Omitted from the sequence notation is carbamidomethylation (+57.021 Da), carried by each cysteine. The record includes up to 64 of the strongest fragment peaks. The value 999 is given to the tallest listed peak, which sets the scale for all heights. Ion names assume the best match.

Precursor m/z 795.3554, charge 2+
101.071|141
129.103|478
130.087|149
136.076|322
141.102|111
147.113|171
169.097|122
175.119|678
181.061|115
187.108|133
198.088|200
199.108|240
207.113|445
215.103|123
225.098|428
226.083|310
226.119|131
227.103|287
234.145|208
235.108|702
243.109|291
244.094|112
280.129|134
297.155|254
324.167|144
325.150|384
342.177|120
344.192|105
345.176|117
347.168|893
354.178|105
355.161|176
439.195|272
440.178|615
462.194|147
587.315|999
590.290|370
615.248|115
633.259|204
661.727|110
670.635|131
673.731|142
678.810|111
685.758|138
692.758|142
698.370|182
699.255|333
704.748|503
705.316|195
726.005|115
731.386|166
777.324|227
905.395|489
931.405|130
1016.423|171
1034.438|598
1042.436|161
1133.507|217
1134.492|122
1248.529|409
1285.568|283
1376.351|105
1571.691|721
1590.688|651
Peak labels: 101.07: a1, 175.12: y1, 225.10: b2-18, 226.08: b2-17, 243.11: b2, 324.17: b3-18, 325.15: b3-17, 342.18: b3, 347.17: y3, 439.20: b4-18, 440.18: b4-17, 462.19: y4, 590.29: y5, 705.32: y6, 905.40: y8, 1016.42: y9-18, 1034.44: y9, 1133.51: y10, 1248.53: y11
Putative IDs:
1. QNVDVEAEDKDGDR (0.99)
Formula: C62H100N20O29; Calculated monoisotopic mass: 1588.6965 Da; Intensity explained: 39%; Bond coverage: 10 of 13; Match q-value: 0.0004; From protein: E3 ubiquitin-protein ligase MIB1 (MIB1, Q86YT6); Residues: 486-499; Neutral mass: 1588.696 Da

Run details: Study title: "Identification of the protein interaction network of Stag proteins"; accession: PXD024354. Taxon: Homo sapiens. Recorded for this sample: strain: HCT116 RAD21-mAID-mClover OsTIR1; material: chromatin-bound protein immunoprecipitate. Digestion protease: trypsin. These spectra were measured on Q Exactive. Fragment m/z values are singly charged equivalents where a charge could be assigned, and as recorded otherwise.